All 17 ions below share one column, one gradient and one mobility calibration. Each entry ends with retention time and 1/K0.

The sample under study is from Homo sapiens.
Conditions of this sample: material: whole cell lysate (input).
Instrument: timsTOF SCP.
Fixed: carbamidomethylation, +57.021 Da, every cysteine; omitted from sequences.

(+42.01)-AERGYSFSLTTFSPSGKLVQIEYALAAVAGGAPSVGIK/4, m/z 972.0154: 63.2 min, 1/K0 1.199
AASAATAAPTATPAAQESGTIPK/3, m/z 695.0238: 24.0 min, 1/K0 1.014
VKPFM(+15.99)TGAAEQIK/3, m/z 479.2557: 26.9 min, 1/K0 0.787
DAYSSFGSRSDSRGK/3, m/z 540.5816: 13.7 min, 1/K0 0.824
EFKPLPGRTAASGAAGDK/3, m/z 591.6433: 17.5 min, 1/K0 0.896
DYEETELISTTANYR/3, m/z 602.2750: 36.2 min, 1/K0 0.892
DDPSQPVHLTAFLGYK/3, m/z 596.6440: 38.3 min, 1/K0 0.875
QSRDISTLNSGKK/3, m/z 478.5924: 11.4 min, 1/K0 0.791
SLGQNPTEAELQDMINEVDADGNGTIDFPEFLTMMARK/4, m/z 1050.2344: 63.2 min, 1/K0 1.205
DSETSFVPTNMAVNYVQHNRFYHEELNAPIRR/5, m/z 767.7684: 42.3 min, 1/K0 0.979
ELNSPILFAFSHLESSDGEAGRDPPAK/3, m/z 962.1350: 52.5 min, 1/K0 1.159
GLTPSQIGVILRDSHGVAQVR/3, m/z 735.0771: 41.5 min, 1/K0 0.958
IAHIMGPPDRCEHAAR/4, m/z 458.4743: 15.5 min, 1/K0 0.804
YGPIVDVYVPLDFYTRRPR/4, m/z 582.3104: 50.0 min, 1/K0 0.827
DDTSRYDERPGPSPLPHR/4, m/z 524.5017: 17.9 min, 1/K0 0.831
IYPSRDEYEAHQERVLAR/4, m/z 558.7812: 19.3 min, 1/K0 0.842
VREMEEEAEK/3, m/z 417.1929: 11.4 min, 1/K0 0.726